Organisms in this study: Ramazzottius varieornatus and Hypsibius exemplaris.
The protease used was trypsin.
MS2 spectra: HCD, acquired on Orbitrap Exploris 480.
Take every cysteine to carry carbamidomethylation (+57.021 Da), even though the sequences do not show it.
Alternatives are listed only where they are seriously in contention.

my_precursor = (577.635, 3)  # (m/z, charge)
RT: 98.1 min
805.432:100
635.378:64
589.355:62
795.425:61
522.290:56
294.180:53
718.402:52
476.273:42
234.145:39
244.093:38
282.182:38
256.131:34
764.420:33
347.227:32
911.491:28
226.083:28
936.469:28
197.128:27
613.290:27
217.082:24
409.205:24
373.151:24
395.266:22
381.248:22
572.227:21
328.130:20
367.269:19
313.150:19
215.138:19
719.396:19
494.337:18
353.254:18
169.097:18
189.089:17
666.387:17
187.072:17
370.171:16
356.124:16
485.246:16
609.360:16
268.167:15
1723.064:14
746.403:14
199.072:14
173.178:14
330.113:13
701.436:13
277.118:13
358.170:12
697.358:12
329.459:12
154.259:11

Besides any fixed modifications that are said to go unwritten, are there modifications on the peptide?
None.

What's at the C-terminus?
Lysine, K.

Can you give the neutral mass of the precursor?
Take the m/z, subtract 1.00728, multiply what remains by 3, and you get 1729.883 Da.

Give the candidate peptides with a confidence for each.
VPALIDGEMSEIELSK [0.99]

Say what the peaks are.
234.145 is y(2), 347.227 is y(3), 476.273 is y(4), 589.355 is y(5), 718.402 is y(6), 805.432 is y(7), 936.469 is y(8), 197.128 is b(2), 268.167 is b(3), 381.248 is b(4), 494.337 is b(5), 609.360 is b(6), 666.387 is b(7), 795.425 is b(8), 353.254 is a(4), 282.182 is internal PAL, 395.266 is internal PALI
Further peaks fit a co-eluting peptide: ENFEILDFK/2 at m/z 577.79, with 244.093 is b(2), 294.180 is y(2), 409.205 is y(3), 522.290 is y(4), 635.378 is y(5), 764.420 is y(6), 911.491 is y(7)